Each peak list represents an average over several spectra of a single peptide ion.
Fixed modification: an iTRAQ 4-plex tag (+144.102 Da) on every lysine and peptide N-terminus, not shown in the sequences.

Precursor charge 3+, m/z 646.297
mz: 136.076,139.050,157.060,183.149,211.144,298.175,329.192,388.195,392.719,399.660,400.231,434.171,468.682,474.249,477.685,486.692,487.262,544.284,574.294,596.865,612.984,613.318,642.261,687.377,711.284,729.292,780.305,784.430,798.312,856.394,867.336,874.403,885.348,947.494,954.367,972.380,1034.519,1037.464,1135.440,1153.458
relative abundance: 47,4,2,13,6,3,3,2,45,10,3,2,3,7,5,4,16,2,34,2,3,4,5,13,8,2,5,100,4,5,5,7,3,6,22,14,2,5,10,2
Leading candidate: SSS[Phospho]VGSSSSYPISSAGPR [45%]; SS[Phospho]SVGSSSSYPISSAGPR [40%]; S[Phospho]SSVGSSSSYPISSAGPR [15%]
Species: Mus musculus
Fragment assignments (top candidate): 136.076 [Imm-Y], 183.149 [int. PI-CO], 211.144 [int. PI], 298.175 [int. PIS], 329.192 [y3], 388.195 [b3-H3PO4], 392.719 [y8²⁺], 400.231 [y4], 474.249 [y9²⁺], 487.262 [y5], 544.284 [b5-H3PO4], 574.294 [y6], 642.261 [b5], 687.377 [y7], 711.284 [b6-H2O], 729.292 [b6], 784.430 [y8], 798.312 [b7-H2O], 885.348 [b8-H2O], 947.494 [y9], 972.380 [b9-H2O], 1034.519 [y10], 1135.440 [b10-H2O], 1153.458 [b10]

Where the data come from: Sample origin: Mus musculus. Peptides were fragmented with HCD.